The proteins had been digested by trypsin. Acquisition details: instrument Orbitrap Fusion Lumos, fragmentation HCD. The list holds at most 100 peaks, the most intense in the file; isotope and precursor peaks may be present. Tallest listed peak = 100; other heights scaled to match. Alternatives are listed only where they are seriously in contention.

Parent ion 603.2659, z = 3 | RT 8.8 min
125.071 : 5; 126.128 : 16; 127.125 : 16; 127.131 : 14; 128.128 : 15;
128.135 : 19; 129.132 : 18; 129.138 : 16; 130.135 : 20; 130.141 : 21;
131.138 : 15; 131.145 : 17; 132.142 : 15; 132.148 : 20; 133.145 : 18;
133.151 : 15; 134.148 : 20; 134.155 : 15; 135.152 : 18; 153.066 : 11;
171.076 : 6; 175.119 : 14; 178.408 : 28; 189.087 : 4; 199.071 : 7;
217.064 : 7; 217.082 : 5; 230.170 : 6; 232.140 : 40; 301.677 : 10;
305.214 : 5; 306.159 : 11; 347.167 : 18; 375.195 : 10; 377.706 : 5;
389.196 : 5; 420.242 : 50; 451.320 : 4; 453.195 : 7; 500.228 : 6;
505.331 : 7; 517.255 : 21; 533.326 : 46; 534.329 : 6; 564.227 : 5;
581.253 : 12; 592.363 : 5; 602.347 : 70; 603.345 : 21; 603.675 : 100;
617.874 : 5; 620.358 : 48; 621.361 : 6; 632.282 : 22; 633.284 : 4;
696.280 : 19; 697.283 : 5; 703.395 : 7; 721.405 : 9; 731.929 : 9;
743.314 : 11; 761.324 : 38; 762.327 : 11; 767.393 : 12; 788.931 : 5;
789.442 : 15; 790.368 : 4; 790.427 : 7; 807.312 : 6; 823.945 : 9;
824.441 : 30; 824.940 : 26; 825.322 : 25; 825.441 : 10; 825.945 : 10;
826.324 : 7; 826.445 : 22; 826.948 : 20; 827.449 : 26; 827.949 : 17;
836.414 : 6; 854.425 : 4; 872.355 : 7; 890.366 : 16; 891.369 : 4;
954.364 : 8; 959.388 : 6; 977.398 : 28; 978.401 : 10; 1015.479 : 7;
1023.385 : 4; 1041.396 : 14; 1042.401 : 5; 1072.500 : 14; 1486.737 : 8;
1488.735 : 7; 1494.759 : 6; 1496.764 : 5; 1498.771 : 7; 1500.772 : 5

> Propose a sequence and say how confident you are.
{"[TMTpro]-DLSM[Oxidation]SEEDQM[Oxidation]MR": "98%"}

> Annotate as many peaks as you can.
175.119 (y1+), 306.159 (y2+), 453.195 (y3+), 581.253 (y4+), 696.280 (y5+), 825.322 (y6+), 954.364 (y7+), 1041.396 (y8+), 420.242 (b1+), 533.326 (b2+), 620.358 (b3+), 767.393 (b4+), 854.425 (b5+), 389.196 (y3-CH4SO+), 517.255 (y4-CH4SO+), 564.227 (y4-NH3+), 632.282 (y5-CH4SO+), 761.324 (y6-CH4SO+), 807.312 (y6-H2O+), 890.366 (y7-CH4SO+), 977.398 (y8-CH4SO+), 1023.385 (y8-H2O+), 703.395 (b4-CH4SO+), 790.427 (b5-CH4SO+), 836.414 (b5-H2O+), 505.331 (a2+), 592.363 (a3+), 305.214 (cleaved tag), 126.128 (tag reporter), 127.125 (tag reporter), 127.131 (tag reporter), 128.128 (tag reporter), 128.135 (tag reporter), 129.132 (tag reporter), 129.138 (tag reporter), 130.135 (tag reporter), 130.141 (tag reporter), 131.138 (tag reporter), 131.145 (tag reporter), 132.142 (tag reporter), 132.148 (tag reporter), 133.145 (tag reporter), 133.151 (tag reporter), 134.148 (tag reporter), 134.155 (tag reporter), 135.152 (tag reporter), 534.329 (b2+ iso1), 621.361 (b3+ iso1), 633.284 (y5-CH4SO+ iso1), 697.283 (y5+ iso1), 762.327 (y6-CH4SO+ iso1), 826.324 (y6+ iso1), 891.369 (y7-CH4SO+ iso1), 978.401 (y8-CH4SO+ iso1), 1042.401 (y8+ iso1)

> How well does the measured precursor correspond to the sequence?
Calculated m/z: 603.2659; error: 0.0 ppm.